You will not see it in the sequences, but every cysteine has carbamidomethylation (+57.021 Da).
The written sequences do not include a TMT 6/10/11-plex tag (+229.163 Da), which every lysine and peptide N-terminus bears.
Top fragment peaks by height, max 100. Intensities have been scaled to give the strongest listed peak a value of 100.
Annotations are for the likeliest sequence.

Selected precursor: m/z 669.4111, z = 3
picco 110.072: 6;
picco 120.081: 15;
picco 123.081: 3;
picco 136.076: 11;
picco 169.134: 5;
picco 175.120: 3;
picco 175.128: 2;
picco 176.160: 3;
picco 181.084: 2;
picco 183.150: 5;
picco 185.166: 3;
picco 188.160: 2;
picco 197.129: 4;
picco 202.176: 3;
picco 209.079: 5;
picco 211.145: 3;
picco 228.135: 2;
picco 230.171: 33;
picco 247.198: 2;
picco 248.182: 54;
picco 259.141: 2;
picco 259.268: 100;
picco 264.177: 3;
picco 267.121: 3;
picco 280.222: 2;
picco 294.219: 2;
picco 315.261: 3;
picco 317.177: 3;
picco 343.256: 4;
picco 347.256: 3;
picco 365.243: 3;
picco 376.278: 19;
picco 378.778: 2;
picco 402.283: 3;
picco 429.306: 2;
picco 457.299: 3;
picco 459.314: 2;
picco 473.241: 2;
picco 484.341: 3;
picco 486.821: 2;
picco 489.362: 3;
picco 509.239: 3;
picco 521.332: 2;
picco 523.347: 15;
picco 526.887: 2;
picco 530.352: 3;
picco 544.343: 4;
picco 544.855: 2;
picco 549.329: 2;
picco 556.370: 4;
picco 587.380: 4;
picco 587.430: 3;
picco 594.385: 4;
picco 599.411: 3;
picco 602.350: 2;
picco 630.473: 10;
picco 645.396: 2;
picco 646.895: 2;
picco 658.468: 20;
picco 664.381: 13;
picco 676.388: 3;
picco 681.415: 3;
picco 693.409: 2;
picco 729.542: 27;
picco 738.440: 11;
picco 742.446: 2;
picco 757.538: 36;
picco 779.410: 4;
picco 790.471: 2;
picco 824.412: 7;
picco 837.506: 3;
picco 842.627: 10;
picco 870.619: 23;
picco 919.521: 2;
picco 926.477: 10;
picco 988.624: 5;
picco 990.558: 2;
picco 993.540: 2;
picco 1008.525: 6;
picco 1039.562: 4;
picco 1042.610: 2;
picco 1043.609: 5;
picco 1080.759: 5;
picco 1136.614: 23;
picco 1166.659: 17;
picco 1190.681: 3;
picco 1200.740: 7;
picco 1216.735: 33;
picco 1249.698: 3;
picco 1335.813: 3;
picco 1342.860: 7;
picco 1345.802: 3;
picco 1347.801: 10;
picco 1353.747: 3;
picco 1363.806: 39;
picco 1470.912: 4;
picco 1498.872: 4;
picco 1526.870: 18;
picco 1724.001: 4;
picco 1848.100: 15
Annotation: {"757.538": "b3", "230.171": "intact tag", "729.542": "a3", "1136.614": "y9", "870.619": "b4", "658.468": "b2", "120.081": "F immonium", "664.381": "y5", "630.473": "a2", "926.477": "y7", "842.627": "a4", "1342.860": "b8", "1080.759": "b6", "1039.562": "y8", "779.410": "y6", "1470.912": "b9", "1249.698": "y10", "175.120": "y1", "587.430": "b1", "484.341": "b5 2+", "294.219": "b1 2+", "259.141": "y2-NH3", "473.241": "internal-PIFD"}
Top hit: KAVLPIFDQIFTR (0.99)
Modifications: only the fixed ones
Monoisotopic mass: 2005.2130 Da
Explained intensity: 33%
Observed mass: 2005.211 Da

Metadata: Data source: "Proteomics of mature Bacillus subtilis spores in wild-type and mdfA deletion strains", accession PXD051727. The sample derives from Bacillus subtilis PY79. Conditions of this sample: strain: PY79; material: mature spores; extract: high pH reversed-phase peptide fraction; fraction: 8. The enzyme used for digestion was trypsin. The instrument used was Orbitrap Fusion.